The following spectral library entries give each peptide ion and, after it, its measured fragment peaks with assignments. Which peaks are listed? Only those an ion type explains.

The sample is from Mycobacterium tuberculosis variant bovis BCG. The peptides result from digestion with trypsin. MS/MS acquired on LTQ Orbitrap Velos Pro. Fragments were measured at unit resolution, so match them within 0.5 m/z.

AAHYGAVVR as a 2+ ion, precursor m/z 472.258
```
401.35 100 (y7(2+))
664.41 43 (y6)
501.34 36 (y5)
280.16 15 (b3)
665.39 14 (y6 13C)
443.21 12 (b4)
502.34 10 (y5 13C)
436.66 8 (y8(2+))
444.30 8 (y4)
262.12 7 (b3-18)
769.52 5 (b8)
175.10 4 (y1)
500.36 3 (b5)
373.28 3 (y3)
670.34 2 (b7)
801.44 2 (y7)
770.52 2 (b8 13C)
445.31 2 (y4 13C)
```
Probability correct: 0.99

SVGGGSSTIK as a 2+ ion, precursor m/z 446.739
```
706.39 100 (y8)
159.07 19 (a2)
187.06 18 (b2)
707.38 11 (y8 13C)
437.83 9 (precursor-18(2+))
649.39 4 (y7)
592.33 2 (y6)
244.09 2 (b3)
353.68 2 (y8(2+))
535.37 1 (y5)
301.18 1 (b4)
```
Probability correct: 0.99

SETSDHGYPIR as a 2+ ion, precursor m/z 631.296
```
523.45 100 (y9(2+))
622.26 91 (precursor-18(2+))
605.39 66 (y5)
385.28 54 (y3)
742.41 42 (y6)
877.39 37 (b8)
606.42 20 (y5 13C)
657.34 20 (b6)
878.36 19 (b8 13C)
514.49 19 (y9-18(2+))
548.38 18 (y4)
944.56 16 (y8)
714.33 14 (b7)
743.39 12 (y6 13C)
1087.38 12 (b10)
1045.57 12 (y9)
386.25 10 (y3 13C)
502.24 9 (b5-18)
472.96 8 (y8(2+))
371.69 8 (y6(2+))
1046.60 7 (y9 13C)
587.94 7 (y10(2+))
859.48 7 (b8-18)
217.16 7 (b2)
857.59 6 (y7)
639.28 6 (b6-18)
318.14 4 (b3)
520.27 4 (b5)
945.52 4 (y8 13C)
189.10 4 (a2)
288.25 4 (y2)
300.18 3 (b3-18)
368.32 3 (y3-17)
725.49 3 (y6-17)
```
Probability correct: 0.99